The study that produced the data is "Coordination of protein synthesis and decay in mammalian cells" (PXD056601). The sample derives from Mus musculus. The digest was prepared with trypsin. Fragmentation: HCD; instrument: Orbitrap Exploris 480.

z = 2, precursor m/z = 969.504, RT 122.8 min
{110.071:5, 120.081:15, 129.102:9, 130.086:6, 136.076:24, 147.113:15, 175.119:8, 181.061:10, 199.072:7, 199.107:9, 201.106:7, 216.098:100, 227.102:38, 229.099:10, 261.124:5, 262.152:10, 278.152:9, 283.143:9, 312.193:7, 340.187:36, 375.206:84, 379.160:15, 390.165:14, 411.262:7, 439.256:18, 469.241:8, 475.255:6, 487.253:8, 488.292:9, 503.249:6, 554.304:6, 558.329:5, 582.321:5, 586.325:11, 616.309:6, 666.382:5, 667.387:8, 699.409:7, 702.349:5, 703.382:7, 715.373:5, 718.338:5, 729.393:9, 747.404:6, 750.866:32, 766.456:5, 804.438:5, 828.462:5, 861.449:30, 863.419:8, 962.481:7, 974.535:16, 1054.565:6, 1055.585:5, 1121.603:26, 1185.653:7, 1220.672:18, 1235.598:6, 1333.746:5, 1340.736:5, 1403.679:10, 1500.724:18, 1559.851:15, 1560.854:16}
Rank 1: SQYPEIVFLGTGSAIPMK (prob. 99%)
Modifications: none; Elemental formula: C89H140N20O26S; Matched intensity: 71%; Bonds covered: 12 of 17; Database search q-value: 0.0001; Protein: Zinc phosphodiesterase ELAC protein 2 (Elac2, Q80Y81); Observed mass: 1936.993 Da; Order not shown by the fragments: S1-Q2, P4-E5, G10-T11, G12-A14
Assignments: 216.098 [b(2)], 375.206 [y(3)], 227.102 [internal PE], 340.187 [internal PEI], 861.449 [y(9)], 1121.603 [y(11)], 136.076 [imm. Y], 1220.672 [y(12)], 439.256 [internal PEIV], 974.535 [y(10)], 1560.854 [y(15) M+1], 147.113 [y(1)], 1559.851 [y(15)], 120.081 [imm. F], 379.160 [b(3)], 390.165 [internal YPE], 586.325 [internal PEIVF], 229.099 [internal PM], 129.102 [y(1)-H2O], 278.152 [y(2)], 488.292 [y(4)], 199.107 [internal PE-CO], 667.387 [y(13)^2], 703.382 [y(7)], 199.072 [b(2)-NH3], 699.409 [internal PEIVFL], 201.106 [internal PM-CO], 503.249 [internal YPEI], 130.086 [y(1)-NH3], 718.338 [b(6)], 1333.746 [y(13)], 261.124 [y(2)-NH3]